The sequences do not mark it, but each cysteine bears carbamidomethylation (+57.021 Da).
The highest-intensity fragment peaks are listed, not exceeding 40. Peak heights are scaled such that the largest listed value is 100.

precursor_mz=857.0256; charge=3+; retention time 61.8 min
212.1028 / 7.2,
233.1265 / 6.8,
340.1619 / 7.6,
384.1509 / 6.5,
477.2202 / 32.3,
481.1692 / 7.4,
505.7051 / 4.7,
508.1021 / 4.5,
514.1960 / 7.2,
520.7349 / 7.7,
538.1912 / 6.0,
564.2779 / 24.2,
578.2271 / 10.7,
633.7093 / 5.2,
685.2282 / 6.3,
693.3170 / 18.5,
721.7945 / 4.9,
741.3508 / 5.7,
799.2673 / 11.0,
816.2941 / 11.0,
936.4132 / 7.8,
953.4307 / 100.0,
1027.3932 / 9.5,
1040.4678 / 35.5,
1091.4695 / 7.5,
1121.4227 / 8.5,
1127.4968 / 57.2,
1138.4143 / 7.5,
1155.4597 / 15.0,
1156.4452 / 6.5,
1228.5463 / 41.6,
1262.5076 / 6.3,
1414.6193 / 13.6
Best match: GPNDNGM(ox)NPNQWTSSPYESTNSR - 90%
Mods: oxidation on M7 | Monoisotopic mass: 2568.0572 Da | Precursor mass error: -0.9 ppm | Explained intensity: 85% | Bonds covered: 10 of 22 | Organism: Ramazzottius varieornatus | Observed mass: 2568.055 Da | Residues whose order the peaks leave open: G1-D4, N5-N8, P9-N10, P16-Y17, S19-R23
Ion assignments: 953.4307: y8, 1127.4968: y10, 1228.5463: y11, 1040.4678: y9, 477.2202: y8++, 564.2779: y5, 693.3170: y6, 1155.4597: b11, 1414.6193: y12, 799.2673: b8-NH3, 816.2941: b8, 1027.3932: b10, 936.4132: y8-NH3, 520.7349: y9++, 340.1619: internal PNQ, 1138.4143: b11-NH3, 481.1692: b5-NH3, 212.1028: internal PN, 384.1509: b4, 685.2282: b7-NH3, 538.1912: b6-NH3

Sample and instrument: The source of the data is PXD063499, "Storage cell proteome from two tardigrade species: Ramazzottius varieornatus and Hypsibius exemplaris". Species in the dataset: Ramazzottius varieornatus and Hypsibius exemplaris. Sample conditions: material: storage cells; treatment: starved 48 h. Peptides were generated by digestion with trypsin. Spectra from Orbitrap Exploris 480, fragmentation method HCD.